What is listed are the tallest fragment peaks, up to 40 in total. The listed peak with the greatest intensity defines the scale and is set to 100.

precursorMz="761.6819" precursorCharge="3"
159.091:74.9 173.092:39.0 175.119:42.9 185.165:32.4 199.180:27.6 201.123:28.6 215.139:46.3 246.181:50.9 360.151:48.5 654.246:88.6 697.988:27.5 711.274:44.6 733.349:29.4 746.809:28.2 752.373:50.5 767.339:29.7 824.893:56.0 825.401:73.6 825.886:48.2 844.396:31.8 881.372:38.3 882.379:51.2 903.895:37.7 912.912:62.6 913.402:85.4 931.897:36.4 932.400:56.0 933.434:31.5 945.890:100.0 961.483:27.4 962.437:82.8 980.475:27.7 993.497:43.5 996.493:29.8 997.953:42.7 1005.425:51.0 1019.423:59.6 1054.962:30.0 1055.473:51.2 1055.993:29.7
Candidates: {"SSNAVGYTNYPDNVIQEFVK + a potassium ion in place of a proton (+37.956 Da) (site open)": "30%", "none of these": "70%"}
Precursor neutral mass: 2282.024 Da
Fragment assignments: y2 at 246.181; b4 at 360.151; y15^2 at 912.912; y16^2 at 962.437

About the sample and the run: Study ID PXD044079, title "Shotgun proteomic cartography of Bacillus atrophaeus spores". The sample originates from Bacillus atrophaeus ATCC 9372. The sample: strain: ATCC 9372; material: spores; extract: SDS-PAGE single band, trypsin digest. The sample was digested using trypsin. Source instrument: Q Exactive HF.